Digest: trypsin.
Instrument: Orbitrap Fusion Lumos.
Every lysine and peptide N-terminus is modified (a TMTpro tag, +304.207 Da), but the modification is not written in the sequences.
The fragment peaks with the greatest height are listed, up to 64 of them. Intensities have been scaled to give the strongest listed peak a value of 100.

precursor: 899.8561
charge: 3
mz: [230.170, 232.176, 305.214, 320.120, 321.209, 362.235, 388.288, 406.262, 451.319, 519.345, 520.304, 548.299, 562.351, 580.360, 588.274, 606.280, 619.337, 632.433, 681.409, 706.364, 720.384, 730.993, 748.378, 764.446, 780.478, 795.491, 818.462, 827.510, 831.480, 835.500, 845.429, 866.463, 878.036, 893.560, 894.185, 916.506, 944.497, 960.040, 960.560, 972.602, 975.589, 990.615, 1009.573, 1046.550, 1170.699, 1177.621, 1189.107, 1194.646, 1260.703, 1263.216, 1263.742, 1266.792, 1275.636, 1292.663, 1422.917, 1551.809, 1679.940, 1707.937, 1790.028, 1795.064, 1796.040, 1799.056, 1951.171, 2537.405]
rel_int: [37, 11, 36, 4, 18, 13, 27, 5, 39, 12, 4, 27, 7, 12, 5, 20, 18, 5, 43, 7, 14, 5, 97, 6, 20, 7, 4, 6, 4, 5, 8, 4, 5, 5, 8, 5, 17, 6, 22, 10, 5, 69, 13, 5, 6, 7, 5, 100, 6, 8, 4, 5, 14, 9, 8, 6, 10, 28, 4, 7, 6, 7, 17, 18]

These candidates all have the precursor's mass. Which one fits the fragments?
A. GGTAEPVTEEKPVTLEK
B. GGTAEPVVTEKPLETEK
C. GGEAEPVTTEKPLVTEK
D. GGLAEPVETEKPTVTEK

C; GGEAEPVTTEKPLVTEK. Matched b and y ions by option: 11 for A, 7 for B, 16 for C and 5 for D.

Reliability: 0.99
Matched peaks: 305.21 [intact tag], 362.24 [b1], 451.32 [y1], 520.30 [a3], 548.30 [b3], 562.35 [y2-H2O], 580.36 [y2], 619.34 [b4], 681.41 [y3], 720.38 [a5], 748.38 [b5], 764.45 [TTEK internal], 780.48 [y4], 845.43 [b6], 893.56 [y5], 894.19 [precursor-NH3 3+], 916.51 [a7], 944.50 [b7], 960.56 [PVTTEK internal], 972.60 [y6-H2O], 975.59 [y12 2+], 990.62 [y6], 1275.64 [b10], 1422.92 [y7], 1679.94 [a11], 1707.94 [b11]